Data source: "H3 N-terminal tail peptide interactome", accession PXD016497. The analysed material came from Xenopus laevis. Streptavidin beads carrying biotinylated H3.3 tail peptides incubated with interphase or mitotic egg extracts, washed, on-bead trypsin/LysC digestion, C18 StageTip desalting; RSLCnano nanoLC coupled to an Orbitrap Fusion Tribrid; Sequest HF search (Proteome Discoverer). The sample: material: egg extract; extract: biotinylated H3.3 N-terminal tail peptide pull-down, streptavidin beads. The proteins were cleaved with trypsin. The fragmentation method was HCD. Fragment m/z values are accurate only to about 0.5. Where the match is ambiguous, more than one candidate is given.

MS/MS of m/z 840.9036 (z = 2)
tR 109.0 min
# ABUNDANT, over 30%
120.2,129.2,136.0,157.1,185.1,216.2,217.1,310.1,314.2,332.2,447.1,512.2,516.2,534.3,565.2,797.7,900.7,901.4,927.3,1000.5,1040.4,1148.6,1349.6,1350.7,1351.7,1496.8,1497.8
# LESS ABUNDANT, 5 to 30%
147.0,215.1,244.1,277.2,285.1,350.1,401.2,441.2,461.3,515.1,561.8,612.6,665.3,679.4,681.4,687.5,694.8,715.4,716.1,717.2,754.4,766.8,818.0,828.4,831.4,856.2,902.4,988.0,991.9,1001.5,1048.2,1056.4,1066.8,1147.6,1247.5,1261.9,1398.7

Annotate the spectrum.
| m/z | ion |
|---|---|
| 147.0 | y(1) +K |
| 310.1 | y(2) +Y |
| 441.2 | y(3) +M |
| 512.2 | y(4) +A |
| 754.4 | y(6) +LE |
| 901.4 | y(7) +F |
| 1000.5 | y(8) +V |
| 1147.6 | y(9) +F |
| 1349.6 | y(11) +SD |
| 1496.8 | y(12) +F |
| 797.7 | y(13)^2+ +P |
| 185.1 | b(2) +SP |
| 332.2 | b(3) +F |
| 534.3 | b(5) +SD |
| 681.4 | b(6) +F |
| 927.3 | b(8) +VF |
| 1040.4 | b(9) +L |
| 129.2 | y(1)-H2O |
| 314.2 | b(3)-H2O |
| 401.2 | b(4)-H2O |
| 516.2 | b(5)-H2O |
| 157.1 | a(2) |
| 120.2 | immonium F |
| 136.0 | immonium Y |
| 902.4 | y(7) M+1 |
| 1001.5 | y(8) M+1 |
| 1350.7 | y(11) M+1 |
| 1497.8 | y(12) M+1 |

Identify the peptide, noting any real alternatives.
SPFSDFVFLEAMYK
Match confidence: 99%
Not ruled out: none

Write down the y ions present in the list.
y1, y2, y3, y4, y6, y7, y8, y9, y11, y12 and y13.